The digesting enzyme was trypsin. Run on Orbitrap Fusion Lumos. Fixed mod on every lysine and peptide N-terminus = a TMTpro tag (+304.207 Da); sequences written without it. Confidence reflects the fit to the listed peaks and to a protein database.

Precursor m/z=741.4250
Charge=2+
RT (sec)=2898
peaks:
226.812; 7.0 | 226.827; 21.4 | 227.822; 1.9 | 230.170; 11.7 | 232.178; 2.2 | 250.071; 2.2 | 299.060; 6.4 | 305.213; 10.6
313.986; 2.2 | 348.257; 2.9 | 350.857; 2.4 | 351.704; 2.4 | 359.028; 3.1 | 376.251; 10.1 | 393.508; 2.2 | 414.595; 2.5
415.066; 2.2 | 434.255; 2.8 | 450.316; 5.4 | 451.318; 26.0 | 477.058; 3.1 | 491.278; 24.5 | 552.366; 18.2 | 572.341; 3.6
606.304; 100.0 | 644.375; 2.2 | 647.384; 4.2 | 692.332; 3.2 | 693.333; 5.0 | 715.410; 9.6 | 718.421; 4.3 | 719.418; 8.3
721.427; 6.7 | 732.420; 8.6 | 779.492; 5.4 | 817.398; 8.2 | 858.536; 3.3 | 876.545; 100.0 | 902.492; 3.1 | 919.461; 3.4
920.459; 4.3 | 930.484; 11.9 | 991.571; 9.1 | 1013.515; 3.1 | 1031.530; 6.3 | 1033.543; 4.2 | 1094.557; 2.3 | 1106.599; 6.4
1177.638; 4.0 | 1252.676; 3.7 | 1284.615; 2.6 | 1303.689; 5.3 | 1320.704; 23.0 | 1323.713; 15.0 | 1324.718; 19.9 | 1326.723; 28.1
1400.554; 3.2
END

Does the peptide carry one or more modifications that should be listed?
None.

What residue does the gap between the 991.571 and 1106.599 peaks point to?
Observed 115.028, residue mass 115.027, matched to aspartate (D).

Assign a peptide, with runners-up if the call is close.
ADDPGGLTK (prob. 0.99)

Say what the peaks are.
y1 = 451.318; y2 = 552.366; y5 = 779.492; y6 = 876.545; y7 = 991.571; y8 = 1106.599; b1 = 376.251; b2 = 491.278; b3 = 606.304; b6 = 817.398; b7 = 930.484; b8 = 1031.530; y6-H2O = 858.536; b8-H2O = 1013.515; a1 = 348.257; a7 = 902.492; prec-H2O(2+) = 732.420; tag ion = 305.213

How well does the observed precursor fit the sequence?
Theoretical m/z = 741.4264, thus error = -1.9 ppm.

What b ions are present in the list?
b1, b2, b3, b6, b7 and b8.